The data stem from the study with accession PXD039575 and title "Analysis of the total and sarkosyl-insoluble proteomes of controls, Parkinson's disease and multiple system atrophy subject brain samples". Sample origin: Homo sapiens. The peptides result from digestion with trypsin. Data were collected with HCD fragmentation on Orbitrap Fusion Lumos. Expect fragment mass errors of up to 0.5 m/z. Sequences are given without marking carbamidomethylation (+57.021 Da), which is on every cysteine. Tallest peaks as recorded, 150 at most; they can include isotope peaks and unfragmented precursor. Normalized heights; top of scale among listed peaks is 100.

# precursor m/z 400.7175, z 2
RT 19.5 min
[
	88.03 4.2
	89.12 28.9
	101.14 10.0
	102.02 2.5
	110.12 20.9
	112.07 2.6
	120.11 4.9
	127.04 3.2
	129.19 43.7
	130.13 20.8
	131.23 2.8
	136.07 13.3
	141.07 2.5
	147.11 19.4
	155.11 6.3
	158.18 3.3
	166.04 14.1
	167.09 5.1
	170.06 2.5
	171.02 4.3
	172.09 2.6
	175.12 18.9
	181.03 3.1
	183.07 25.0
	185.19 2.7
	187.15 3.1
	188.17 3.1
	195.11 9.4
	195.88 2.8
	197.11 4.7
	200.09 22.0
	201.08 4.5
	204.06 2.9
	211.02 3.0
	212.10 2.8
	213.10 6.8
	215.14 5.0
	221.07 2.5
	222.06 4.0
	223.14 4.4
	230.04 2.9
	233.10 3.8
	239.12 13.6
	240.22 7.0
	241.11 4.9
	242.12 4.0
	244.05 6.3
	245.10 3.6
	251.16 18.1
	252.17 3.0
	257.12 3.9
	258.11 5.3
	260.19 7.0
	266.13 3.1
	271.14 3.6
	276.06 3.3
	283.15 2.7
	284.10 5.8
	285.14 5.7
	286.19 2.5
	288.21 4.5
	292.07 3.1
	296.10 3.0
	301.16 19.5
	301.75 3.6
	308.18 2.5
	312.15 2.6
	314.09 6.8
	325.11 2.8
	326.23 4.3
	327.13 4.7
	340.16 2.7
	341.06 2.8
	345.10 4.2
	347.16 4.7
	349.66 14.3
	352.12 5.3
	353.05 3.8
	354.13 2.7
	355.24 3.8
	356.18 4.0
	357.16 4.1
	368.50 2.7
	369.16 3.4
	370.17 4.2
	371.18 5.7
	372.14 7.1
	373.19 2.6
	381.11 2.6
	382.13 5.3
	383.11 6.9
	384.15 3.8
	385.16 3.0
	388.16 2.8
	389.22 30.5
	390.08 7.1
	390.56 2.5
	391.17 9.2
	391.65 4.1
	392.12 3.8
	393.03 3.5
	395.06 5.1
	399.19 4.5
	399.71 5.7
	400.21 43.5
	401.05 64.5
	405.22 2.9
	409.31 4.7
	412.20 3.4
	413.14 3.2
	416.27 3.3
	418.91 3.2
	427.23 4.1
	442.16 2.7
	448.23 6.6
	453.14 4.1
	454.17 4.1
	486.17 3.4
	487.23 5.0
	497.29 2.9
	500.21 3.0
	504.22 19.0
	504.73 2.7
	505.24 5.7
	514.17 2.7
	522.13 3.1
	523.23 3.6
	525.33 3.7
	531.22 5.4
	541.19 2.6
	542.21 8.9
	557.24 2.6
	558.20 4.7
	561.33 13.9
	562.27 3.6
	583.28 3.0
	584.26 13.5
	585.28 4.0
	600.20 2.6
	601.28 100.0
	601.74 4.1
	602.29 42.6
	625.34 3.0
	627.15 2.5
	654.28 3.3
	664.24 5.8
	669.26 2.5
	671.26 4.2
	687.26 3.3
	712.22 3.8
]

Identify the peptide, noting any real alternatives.
AQPDTLR
Certainty: 85%
Runners-up: KANPQDK (confidence 10%)

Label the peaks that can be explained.
601.28 y(5), 389.22 y(3), 183.07 b(2)-NH3, 200.09 b(2), 301.16 y(5)²⁺, 504.22 y(4), 175.12 y(1), 584.26 y(5)-NH3, 390.08 y(3) 13C, 288.21 y(2), 585.28 y(5)-NH3 13C, 412.20 b(4)

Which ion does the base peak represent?
The ion at m/z 601.28 is y(5), corresponding to the last 5 residues (PDTLR), charge 1+.

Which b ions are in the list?
b2 and b4.

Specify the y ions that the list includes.
y1, y2, y3, y4 and y5.